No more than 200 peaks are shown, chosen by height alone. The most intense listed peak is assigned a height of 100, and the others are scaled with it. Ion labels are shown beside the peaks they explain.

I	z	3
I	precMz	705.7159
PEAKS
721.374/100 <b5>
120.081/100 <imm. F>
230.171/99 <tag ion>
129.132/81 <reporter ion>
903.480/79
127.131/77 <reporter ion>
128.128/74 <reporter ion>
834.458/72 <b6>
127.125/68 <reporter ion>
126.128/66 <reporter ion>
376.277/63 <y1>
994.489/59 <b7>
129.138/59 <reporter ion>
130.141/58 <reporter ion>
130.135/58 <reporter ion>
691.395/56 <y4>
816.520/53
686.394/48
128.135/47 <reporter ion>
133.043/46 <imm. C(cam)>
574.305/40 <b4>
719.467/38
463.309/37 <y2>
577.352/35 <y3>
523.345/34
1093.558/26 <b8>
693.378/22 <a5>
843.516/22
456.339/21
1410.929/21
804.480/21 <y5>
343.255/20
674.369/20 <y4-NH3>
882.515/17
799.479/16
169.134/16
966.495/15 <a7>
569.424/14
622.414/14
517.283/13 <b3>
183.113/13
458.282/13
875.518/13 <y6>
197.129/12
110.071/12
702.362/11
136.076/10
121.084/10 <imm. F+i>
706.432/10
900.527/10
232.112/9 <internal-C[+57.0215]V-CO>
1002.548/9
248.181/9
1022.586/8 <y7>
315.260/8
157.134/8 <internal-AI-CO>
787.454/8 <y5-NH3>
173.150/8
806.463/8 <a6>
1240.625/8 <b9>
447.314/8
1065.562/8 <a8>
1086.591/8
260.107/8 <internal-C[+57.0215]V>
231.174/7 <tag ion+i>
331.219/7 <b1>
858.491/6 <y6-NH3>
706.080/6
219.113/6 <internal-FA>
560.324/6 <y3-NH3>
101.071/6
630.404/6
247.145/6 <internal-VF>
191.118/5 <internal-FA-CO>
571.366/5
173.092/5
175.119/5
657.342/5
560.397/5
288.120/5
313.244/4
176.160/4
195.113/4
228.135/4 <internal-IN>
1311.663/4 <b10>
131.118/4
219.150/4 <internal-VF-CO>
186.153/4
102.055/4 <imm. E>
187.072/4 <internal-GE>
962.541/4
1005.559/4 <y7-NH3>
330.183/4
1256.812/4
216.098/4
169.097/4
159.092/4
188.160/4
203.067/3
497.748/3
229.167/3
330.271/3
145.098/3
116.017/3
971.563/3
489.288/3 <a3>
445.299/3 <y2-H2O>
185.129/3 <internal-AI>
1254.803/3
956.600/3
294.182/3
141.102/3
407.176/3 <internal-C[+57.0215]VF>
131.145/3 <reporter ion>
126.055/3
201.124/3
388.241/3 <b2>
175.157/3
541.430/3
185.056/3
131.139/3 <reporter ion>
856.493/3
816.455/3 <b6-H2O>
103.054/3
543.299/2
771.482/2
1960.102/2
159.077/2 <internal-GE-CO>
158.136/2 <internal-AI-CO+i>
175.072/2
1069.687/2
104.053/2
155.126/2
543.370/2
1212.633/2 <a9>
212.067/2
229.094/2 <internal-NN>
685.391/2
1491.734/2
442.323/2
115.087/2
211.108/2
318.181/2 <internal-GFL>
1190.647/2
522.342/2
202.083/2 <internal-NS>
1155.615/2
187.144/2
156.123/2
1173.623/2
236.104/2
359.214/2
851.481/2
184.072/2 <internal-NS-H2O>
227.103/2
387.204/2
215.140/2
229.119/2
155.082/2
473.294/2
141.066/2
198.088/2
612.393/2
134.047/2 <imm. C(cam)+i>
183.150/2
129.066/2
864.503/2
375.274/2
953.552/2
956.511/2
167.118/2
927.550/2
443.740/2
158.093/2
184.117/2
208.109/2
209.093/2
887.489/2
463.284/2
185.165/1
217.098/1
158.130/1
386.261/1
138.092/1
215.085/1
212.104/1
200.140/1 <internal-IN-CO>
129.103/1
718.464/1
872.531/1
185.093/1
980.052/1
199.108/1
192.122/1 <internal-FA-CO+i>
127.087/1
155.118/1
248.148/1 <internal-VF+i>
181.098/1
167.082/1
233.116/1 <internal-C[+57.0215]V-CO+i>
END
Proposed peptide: [+229.1629]-TGEGFLC[+57.0215]VFAINNSK[+229.1629] (99%)
PTMs: a TMT 6/10/11-plex tag on the N-terminus, carbamidomethylation on C7 and a TMT 6/10/11-plex tag on K15; Formula: C89[13C]8H153N21[15N]2O27S; Precursor mass error: +1.1 ppm; Share of listed intensity explained: 66%; Cleavages seen: 14 of 14; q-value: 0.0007; Source protein: GTPase NRas (NRAS, P01111); Protein's organism: Homo sapiens; Measured neutral mass: 2114.126 Da; Stretches of unproven order: none

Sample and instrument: Organism(s): Homo sapiens. The sample: strain: iPSC line with NKX2-1 GFP and SFTPC tdTomato reporters; material: iPSC-derived alveolar epithelial type 2 cells; genotype: doxycycline-inducible KRAS G12D in AAVS1; extract: whole proteome; tmt mix: doxycycline vs vehicle. Cleavage enzyme: trypsin. MS/MS acquired on Q Exactive HF-X. Where isotope peaks gave a fragment's charge, it was converted to its singly charged m/z.